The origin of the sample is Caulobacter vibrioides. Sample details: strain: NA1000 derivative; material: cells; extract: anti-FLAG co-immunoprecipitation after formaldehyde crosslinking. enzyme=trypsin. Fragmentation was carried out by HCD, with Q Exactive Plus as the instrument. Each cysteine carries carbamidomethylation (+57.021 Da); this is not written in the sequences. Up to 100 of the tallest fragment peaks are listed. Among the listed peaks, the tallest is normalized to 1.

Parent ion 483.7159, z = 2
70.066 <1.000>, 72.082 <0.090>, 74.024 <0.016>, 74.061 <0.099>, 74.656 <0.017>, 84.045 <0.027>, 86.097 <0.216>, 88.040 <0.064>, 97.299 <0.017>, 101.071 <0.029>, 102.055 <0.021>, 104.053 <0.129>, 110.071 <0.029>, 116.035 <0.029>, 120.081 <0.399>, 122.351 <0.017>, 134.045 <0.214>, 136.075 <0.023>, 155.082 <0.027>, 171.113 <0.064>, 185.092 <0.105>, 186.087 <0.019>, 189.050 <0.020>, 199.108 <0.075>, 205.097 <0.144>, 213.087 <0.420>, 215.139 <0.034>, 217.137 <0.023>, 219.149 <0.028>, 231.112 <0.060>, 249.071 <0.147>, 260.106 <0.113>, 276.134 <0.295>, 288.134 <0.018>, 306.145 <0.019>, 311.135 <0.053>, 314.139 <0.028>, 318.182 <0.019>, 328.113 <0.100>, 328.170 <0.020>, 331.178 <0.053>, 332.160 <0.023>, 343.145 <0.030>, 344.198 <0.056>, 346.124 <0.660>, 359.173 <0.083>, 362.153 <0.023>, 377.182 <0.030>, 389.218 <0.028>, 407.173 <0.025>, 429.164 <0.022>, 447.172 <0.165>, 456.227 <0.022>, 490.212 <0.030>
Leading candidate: FGAMLTPDD
Estimated confidence: 0.99
Modified residues: none; Elemental formula: C42H63N9O15S; Explained intensity: 82%; Bond coverage: 7 of 8; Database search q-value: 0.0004; Taxon: Caulobacter vibrioides; Peptide ends: one end was not made by the enzyme; Order taken from the database: F1-G2
Labelled peaks: {"Imm-P": 70.066, "Imm-T": 74.061, "Imm-L/I": 86.097, "Imm-D": 88.040, "Imm-M": 104.053, "y1-H2O": 116.035, "Imm-F": 120.081, "y1": 134.045, "internal-TP-CO": 171.113, "internal-PD-CO": 185.092, "internal-TP": 199.108, "b2": 205.097, "internal-PD": 213.087, "internal-LT": 215.139, "y2": 249.071, "internal-GAM": 260.106, "b3": 276.134, "y3-H2O": 328.113, "y3": 346.124, "b4": 407.173, "y4-H2O": 429.164, "y4": 447.172}